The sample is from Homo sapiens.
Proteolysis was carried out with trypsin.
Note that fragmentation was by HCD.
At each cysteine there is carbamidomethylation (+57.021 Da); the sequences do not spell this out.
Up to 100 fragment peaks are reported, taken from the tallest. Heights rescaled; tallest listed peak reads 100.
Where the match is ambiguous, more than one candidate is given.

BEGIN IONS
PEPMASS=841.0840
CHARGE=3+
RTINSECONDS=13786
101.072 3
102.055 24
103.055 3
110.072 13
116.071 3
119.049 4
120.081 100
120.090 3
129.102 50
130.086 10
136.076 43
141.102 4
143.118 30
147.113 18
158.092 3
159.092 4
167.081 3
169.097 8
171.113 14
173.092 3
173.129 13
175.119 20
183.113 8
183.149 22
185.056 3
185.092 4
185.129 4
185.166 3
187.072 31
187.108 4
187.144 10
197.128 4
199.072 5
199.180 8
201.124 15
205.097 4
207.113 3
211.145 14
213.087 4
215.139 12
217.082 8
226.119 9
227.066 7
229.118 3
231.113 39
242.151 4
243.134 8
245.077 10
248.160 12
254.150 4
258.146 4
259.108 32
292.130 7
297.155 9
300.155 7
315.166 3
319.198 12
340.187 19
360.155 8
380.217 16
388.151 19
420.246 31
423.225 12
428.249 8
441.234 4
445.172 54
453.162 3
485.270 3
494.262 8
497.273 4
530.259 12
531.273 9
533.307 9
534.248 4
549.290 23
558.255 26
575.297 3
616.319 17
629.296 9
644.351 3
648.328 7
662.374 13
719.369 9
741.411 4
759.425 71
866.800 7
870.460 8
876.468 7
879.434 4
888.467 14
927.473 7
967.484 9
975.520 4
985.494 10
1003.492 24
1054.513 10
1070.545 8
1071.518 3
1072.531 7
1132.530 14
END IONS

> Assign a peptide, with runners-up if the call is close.
#1 (pyro)-QFEGLADKLSFGLEDEPLETATK | 0.99

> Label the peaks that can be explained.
{"immonium Q": 101.072, "immonium E": 102.055, "y2-17^2": 116.071, "immonium F": 120.081, "y1-18": 129.102, "y1-17": 130.086, "internal GL-28": 143.118, "y1": 147.113, "internal GL": 171.113, "internal TA": 173.092, "internal LS-28": 173.129, "internal LS-18": 183.113, "internal PL-28": 183.149, "internal LA": 185.129, "internal EG": 187.072, "internal LS": 201.124, "internal FG": 205.097, "internal PL": 211.145, "internal LE-28": 215.139, "internal ED-28": 217.082, "internal ED-18": 227.066, "a2": 231.113, "internal GLA": 242.151, "internal LE": 243.134, "internal ED": 245.077, "y2": 248.160, "b2": 259.108, "internal SFG": 292.130, "internal EGL": 300.155, "internal ADK": 315.166, "y3": 319.198, "internal EPL": 340.187, "a3": 360.155, "y7^2": 380.217, "b3": 388.151, "y4": 420.246, "internal LADK": 428.249, "internal PLET": 441.234, "b4": 445.172, "a5": 530.259, "y5-18": 531.273, "y5": 549.290, "b5": 558.255, "b6": 629.296, "y6": 662.374, "y7-18": 741.411, "y7": 759.425, "y8-18": 870.460, "y8": 888.467, "b9-18": 967.484, "b9": 985.494, "y9": 1003.492, "b10-18": 1054.513, "b10": 1072.531, "y10": 1132.530}

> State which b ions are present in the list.
b2, b3, b4, b5, b6, b9 and b10.

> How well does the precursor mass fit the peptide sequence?
Theoretical m/z = 841.0830, thus error = +1.2 ppm.